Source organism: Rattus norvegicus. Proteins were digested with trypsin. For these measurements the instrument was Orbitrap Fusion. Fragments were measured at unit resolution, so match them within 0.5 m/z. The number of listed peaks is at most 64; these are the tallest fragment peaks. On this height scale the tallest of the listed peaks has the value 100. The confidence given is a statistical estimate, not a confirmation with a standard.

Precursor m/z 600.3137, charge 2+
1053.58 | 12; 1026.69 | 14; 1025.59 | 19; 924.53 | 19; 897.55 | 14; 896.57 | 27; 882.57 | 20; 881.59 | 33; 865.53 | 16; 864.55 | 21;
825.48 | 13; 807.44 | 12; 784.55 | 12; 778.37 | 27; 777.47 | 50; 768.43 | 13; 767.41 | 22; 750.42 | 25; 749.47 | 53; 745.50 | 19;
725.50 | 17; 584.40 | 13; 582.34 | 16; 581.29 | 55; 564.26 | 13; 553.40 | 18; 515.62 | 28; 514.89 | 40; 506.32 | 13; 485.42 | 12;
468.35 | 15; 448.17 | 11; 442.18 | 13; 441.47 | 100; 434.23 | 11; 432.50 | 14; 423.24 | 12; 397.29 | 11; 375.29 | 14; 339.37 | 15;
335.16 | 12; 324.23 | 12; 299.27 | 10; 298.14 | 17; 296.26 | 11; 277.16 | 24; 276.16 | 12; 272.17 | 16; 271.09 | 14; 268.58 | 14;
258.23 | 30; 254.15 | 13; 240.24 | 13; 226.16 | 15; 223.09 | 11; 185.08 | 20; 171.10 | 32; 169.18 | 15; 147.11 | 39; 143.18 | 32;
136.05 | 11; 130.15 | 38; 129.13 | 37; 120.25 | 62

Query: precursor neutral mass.
Applying (m/z − 1.00728) × 2 yields 1198.613 Da.

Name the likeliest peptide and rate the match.
NRYFPVFEK (very high, 99%)

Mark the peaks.
ion	m/z
imm F	120.25
b4	581.29
b6	777.47
y1	147.11
y1-H2O	129.13
y2-H2O	258.23
b6 M+1	778.37
b7	924.53
b4 M+1	582.34
b2	271.09
b2-NH3	254.15
b4-NH3	564.26
y3	423.24
b8	1053.58
y2	276.16
imm Y	136.05
b3	434.23

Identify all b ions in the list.
b2, b3, b4, b6, b7 and b8.

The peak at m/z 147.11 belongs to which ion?
The signal at m/z 147.11 is annotated y1: the last residue (K), charge 1+.